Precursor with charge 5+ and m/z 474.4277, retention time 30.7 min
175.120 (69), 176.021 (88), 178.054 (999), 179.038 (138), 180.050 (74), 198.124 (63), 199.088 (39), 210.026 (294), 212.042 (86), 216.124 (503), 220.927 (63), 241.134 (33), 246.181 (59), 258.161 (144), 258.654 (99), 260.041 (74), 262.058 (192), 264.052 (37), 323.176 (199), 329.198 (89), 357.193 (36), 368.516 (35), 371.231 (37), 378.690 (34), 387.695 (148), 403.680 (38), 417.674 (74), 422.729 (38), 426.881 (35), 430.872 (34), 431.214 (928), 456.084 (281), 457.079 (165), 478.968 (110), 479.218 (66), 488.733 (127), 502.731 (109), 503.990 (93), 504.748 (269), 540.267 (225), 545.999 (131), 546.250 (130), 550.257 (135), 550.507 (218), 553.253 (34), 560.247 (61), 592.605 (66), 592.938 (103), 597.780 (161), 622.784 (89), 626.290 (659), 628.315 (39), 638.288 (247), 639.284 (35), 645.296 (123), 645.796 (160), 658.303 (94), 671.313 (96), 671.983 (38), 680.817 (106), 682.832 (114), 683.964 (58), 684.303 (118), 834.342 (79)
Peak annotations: y(1) 175.120 | y(4)++ 258.654 | y(5)++ 323.176 | y(6)++ 387.695 | y(7)++ 431.214 | y(8)++ 504.748 | y(9)++ 540.267 | y(10)++ 597.780 | y(11)++ 626.290 | y(12)++ 682.832 | y(15)+++ 592.605 | y(16)+++ 638.288 | y(17)+++ 671.313 | b(2) 357.193 | b(7)++ 502.731 | b(10)++ 645.296 | b(11)++ 680.817 | y(5)-NH3 628.315 | y(6)-H2O++ 378.690 | a(2) 329.198 | y(15)+++ 13C 592.938 | b(10)++ 13C 645.796
Candidate: [+57.0215]-IWVHNC[+57.0215]HIGDAFSEEANRR
Assignment confidence: 70%
Lower-ranked matches: anything else 30%

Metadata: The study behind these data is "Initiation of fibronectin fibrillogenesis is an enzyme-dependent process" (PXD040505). This sample is of Homo sapiens origin. The protease here was trypsin. Note that fragmentation was by HCD.